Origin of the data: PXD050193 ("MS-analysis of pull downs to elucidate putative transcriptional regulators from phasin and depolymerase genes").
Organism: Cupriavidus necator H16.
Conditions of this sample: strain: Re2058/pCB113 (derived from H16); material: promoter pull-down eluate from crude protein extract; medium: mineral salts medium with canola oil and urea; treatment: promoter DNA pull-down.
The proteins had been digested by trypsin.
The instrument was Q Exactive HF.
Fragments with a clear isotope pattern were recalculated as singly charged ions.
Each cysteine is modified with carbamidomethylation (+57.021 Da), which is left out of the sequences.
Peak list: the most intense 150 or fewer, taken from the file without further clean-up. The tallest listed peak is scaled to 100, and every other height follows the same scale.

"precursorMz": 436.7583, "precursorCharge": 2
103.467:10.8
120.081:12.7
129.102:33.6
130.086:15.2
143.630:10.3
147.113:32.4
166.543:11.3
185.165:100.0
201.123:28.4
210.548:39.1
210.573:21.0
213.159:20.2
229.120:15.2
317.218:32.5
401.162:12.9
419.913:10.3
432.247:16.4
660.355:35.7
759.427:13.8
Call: LVDIDGIK [0.99]
Error: +0.6 ppm; Share of listed intensity explained: 73%; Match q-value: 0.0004; Protein's organism: Cupriavidus necator; Observed mass: 871.502 Da
Marked peaks:
147.113	y1
317.218	y3
432.247	y4
660.355	y6
759.427	y7
213.159	b2
129.102	y1-H2O
130.086	y1-NH3
185.165	a2
201.123	internal DI-CO
229.120	internal DI